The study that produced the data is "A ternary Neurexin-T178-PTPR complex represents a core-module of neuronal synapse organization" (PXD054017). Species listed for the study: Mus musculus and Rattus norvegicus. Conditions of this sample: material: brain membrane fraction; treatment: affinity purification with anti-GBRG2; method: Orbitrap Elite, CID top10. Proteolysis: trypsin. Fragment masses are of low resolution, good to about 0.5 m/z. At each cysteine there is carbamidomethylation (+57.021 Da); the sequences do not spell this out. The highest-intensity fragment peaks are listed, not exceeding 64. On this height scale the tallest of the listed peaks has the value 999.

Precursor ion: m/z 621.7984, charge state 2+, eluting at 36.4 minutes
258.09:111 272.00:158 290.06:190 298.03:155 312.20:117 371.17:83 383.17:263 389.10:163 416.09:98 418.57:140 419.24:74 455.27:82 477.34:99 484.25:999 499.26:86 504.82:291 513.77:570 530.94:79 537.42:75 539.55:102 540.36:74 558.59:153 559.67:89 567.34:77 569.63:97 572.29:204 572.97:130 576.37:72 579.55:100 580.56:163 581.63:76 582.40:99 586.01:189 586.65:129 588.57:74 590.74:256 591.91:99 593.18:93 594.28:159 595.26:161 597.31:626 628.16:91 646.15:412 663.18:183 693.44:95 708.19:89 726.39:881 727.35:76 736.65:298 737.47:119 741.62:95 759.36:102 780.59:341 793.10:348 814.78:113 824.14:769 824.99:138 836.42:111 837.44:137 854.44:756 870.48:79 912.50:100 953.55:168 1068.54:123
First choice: (fo)-TCVQEITAHR
Certainty: 80%
Alternative assignments: T(fo)CVQEITAHR (confidence 10%)
The fragments leave the site open.
Measured neutral mass: 1241.582 Da
Annotated peaks (best match): {"272.00": "b2-H2O", "290.06": "b2", "312.20": "y2", "371.17": "b3-H2O", "383.17": "y3", "389.10": "b3", "477.34": "y8++", "484.25": "y4", "499.26": "b4-H2O", "597.31": "y5", "628.16": "b5-H2O", "646.15": "b5", "726.39": "y6", "727.35": "y6 isotope", "759.36": "b6", "836.42": "y7-H2O", "837.44": "y7-NH3", "854.44": "y7", "953.55": "y8", "1068.54": "b9"}